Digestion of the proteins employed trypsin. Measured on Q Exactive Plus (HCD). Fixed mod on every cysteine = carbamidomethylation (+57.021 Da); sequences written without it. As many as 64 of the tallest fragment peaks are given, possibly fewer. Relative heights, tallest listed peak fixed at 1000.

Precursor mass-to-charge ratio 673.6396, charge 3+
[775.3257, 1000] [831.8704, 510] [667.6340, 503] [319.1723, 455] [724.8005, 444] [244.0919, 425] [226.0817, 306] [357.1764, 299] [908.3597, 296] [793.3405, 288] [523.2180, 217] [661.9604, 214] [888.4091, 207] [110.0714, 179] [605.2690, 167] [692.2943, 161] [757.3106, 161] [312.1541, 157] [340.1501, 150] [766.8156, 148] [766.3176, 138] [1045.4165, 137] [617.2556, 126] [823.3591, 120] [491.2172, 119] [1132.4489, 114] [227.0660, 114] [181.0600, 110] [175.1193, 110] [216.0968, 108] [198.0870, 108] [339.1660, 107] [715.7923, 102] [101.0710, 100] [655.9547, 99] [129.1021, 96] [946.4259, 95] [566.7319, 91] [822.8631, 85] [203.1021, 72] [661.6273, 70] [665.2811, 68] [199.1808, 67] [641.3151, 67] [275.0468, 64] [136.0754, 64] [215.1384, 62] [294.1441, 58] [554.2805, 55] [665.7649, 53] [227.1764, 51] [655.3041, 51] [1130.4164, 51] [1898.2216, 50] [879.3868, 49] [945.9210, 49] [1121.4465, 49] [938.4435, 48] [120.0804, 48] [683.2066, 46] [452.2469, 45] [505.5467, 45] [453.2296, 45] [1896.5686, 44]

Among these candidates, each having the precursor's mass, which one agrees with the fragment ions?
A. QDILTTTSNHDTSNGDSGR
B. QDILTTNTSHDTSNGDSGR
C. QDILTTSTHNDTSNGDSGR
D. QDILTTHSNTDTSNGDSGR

The answer is B, QDILTTNTSHDTSNGDSGR. b and y ions that find a matching peak: 16 for A, 19 for B, 14 for C and 14 for D.

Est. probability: 0.99
Peak identities: a(1) at 101.0710; Imm-H at 110.0714; y(1) at 175.1193; int(IL-CO) at 199.1808; int(TT) at 203.1021; int(LT) at 215.1384; a(2) at 216.0968; b(2)-H2O at 226.0817; b(2)-NH3 at 227.0660; int(IL) at 227.1764; b(2) at 244.0919; y(3) at 319.1723; b(3)-H2O at 339.1660; b(3)-NH3 at 340.1501; b(3) at 357.1764; b(4)-H2O at 452.2469; b(4)-NH3 at 453.2296; y(5) at 491.2172; y(10) 2+ at 523.2180; b(5)-NH3 at 554.2805; y(11) 2+ at 566.7319; y(6) at 605.2690; y(12) 2+ at 617.2556; b(12)-H2O 2+ at 655.3041; y(13)-H2O 2+ at 665.2811; y(13)-NH3 2+ at 665.7649; precursor-H2O 3+ at 667.6340; y(7) at 692.2943; y(14)-H2O 2+ at 715.7923; y(14) 2+ at 724.8005; y(15)-H2O 2+ at 766.3176; y(15)-NH3 2+ at 766.8156; y(15) 2+ at 775.3257; y(8) at 793.3405; y(16)-H2O 2+ at 822.8631; y(16)-NH3 2+ at 823.3591; y(16) 2+ at 831.8704; y(17) 2+ at 888.4091; y(9) at 908.3597; y(18) 2+ at 945.9210; y(18) 2+ isotope at 946.4259; y(10) at 1045.4165; y(11) at 1132.4489